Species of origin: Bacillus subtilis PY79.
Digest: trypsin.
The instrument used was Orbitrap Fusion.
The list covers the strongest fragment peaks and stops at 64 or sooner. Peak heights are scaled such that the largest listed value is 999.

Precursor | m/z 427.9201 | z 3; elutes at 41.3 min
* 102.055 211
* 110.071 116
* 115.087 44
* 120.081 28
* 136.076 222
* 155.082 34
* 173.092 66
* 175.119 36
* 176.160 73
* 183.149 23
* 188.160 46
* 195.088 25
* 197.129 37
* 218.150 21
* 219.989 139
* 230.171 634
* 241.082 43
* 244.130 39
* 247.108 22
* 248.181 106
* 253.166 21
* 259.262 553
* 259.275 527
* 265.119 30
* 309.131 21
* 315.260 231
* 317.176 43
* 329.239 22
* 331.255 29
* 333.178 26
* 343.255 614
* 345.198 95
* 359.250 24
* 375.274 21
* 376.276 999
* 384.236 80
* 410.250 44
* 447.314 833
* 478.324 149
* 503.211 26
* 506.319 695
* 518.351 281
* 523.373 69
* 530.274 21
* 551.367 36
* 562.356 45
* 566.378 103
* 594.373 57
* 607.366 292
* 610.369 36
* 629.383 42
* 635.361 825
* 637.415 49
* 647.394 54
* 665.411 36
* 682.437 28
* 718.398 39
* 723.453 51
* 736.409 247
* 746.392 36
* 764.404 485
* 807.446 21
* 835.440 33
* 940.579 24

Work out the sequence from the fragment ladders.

The precursor's neutral mass is 1280.738 Da, given m/z 427.9201 and charge 3+.

y ladder (C-terminus first), start = water + proton (19.018):
y1 376.276: +357.258 = K(+229.16)
y2 447.314: +71.038 = A
y3 518.351: +71.037 = A
y4 647.394: +129.043 = E
From the end of the y ladder to the whole peptide (MH+): 634.35 = a stretch that the mass alone does not identify

b series, read from the N-terminus, starting from a proton (1.007):
b1 343.255: +342.248 = L/I with the terminal +229.16
b2 506.319: +163.064 = Y
b3 635.361: +129.042 = E
b4 764.404: +129.043 = E
b5 835.440: +71.036 = A
Going from the last b ion to the whole peptide (MH+ minus water): 428.30 = a mass that would fit A + K(+229.16)

The matching peptide is (tmt)-LYEEAAK(tmt); 1280.738 Da is its calculated mass. The ladders do not distinguish L from I.

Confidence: high
Annotation: imm. E 102.055; imm. Y 136.076; cleaved tag 230.171; a1 315.260; b1 343.255; y1-17 359.250; y1 376.276; y2 447.314; a2 478.324; b2 506.319; y3 518.351; a3 607.366; y4-18 629.383; b3 635.361; y4 647.394; a4 736.409; b4-18 746.392; b4 764.404; a5 807.446; b5 835.440